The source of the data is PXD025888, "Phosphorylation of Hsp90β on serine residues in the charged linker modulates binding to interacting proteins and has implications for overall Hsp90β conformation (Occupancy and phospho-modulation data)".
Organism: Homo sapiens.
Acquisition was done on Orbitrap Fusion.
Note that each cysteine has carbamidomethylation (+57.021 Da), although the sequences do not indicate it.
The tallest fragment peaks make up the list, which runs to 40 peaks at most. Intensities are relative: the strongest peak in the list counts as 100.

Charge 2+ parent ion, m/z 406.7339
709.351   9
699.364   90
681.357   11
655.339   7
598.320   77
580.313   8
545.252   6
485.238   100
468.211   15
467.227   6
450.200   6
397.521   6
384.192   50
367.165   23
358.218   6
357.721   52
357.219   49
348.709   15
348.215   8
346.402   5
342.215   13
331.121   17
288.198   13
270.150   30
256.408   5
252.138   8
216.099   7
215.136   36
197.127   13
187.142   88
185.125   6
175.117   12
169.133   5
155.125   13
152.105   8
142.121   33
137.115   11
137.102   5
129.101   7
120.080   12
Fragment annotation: y1-H2O = 137.12 | y1 = 155.13 | a2 = 187.14 | b2-H2O = 197.13 | b2 = 215.14 | internal-TN = 216.10 | y2-H2O = 252.14 | y2 = 270.15 | internal-TND = 331.12 | y3-NH3 = 367.17 | y3 = 384.19 | y4-H2O = 467.23 | y4-NH3 = 468.21 | y4 = 485.24 | y5-H2O = 580.31 | y5 = 598.32 | y6-H2O = 681.36 | y6 = 699.36
Leading candidate: ITITNDK[+8.0142]
How sure: 95%
PTMs: a heavy SILAC label on K7
Monoisotopic mass: 811.4531 Da
Precursor mass error: +0.2 ppm
Cleavages seen: 6 of 6
Order not fixed by the main ion series: none